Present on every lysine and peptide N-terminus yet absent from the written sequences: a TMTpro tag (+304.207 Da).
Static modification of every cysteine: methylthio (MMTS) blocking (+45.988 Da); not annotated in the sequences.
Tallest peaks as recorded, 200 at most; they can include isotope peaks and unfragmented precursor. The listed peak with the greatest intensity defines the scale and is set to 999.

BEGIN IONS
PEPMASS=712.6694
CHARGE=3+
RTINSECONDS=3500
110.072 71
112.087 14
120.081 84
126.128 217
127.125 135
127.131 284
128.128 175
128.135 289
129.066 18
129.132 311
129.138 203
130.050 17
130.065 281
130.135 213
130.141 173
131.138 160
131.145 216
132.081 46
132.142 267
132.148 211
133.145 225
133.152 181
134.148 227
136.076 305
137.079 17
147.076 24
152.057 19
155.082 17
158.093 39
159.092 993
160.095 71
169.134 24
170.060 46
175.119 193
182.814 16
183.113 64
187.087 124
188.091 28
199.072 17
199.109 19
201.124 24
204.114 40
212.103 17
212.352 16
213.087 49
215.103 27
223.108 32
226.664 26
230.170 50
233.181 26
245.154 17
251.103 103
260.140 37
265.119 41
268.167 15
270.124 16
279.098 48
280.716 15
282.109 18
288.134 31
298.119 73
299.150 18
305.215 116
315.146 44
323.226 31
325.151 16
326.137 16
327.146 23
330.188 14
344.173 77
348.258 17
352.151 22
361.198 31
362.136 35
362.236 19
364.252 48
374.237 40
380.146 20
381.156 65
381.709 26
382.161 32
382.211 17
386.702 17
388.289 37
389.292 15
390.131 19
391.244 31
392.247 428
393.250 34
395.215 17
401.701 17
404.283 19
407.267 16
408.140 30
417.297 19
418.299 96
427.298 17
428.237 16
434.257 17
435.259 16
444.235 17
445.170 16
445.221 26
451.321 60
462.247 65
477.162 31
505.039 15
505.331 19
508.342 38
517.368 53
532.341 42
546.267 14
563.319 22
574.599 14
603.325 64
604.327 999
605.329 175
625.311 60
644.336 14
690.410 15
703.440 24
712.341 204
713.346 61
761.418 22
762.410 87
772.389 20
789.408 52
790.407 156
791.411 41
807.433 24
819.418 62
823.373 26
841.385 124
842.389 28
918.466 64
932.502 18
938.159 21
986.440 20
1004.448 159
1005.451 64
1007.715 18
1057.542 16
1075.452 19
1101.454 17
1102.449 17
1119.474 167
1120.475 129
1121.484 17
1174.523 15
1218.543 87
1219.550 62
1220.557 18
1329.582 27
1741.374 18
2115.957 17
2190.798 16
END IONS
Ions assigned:
- 175.119: y(1) +R
- 361.198: y(2) +W
- 462.247: y(3) +T
- 625.311: y(4) +Y
- 841.385: y(6) +ES
- 1004.448: y(7) +Y
- 1119.474: y(8) +D
- 1218.543: y(9) +V
- 392.247: b(1) +S
- 604.327: b(3) +PD
- 790.407: b(4) +W
- 918.466: b(5) +Q
- 158.093: y(1)-17
- 344.173: y(2)-17
- 444.235: y(3)-18
- 445.221: y(3)-17
- 823.373: y(6)-18
- 986.440: y(7)-18
- 1329.582: y(10)-17
- 772.389: b(4)-18
- 364.252: a(1)
- 762.410: a(4)
- 213.087: PD internal
- 215.103: VD internal
- 223.108: SY-28 internal
- 251.103: SY internal
- 260.140: TW-28 internal
- 265.119: YT internal
- 270.124: TW-18 internal
- 279.098: DY internal
- 288.134: TW internal
- 315.146: WQ internal
- 352.151: SYT internal
- 362.136: YES-18 internal
- 380.146: YES internal
- 390.131: DYE-18 internal
- 408.140: DYE internal
- 112.087: imm(R-17)
- 136.076: imm(Y)
- 159.092: imm(W)
- 305.215: whole tag
- 126.128: reporter ion
- 127.125: reporter ion
- 127.131: reporter ion
- 128.128: reporter ion
- 128.135: reporter ion
- 129.132: reporter ion
- 129.138: reporter ion
- 130.135: reporter ion
- 130.141: reporter ion
- 131.138: reporter ion
- 131.145: reporter ion
- 132.142: reporter ion
- 132.148: reporter ion
- 133.145: reporter ion
- 133.152: reporter ion
- 134.148: reporter ion
- 137.079: imm(Y) 13C
- 160.095: imm(W) 13C
- 393.250: b(1) 13C
- 605.329: b(3) 13C
- 791.411: b(4) 13C
- 842.389: y(6) 13C
- 1005.451: y(7) 13C
- 1120.475: y(8) 13C
- 1121.484: y(8) 13C2
- 1219.550: y(9) 13C
- 1220.557: y(9) 13C2
Top hit: SPDWQVDYESYTWR
Assignment confidence: firm
Calculated mass: 2134.9921 Da; Precursor error: -2.7 ppm; Organism: Homo sapiens; Stretches of unproven order: P2-D3, E9-S10

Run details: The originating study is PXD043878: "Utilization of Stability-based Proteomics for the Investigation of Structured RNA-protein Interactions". Sample from Homo sapiens. Conditions of this sample: strain: LNCaP; material: nuclear lysate. Proteolytic enzyme: trypsin. MS2 spectra: HCD, acquired on Orbitrap Exploris 480.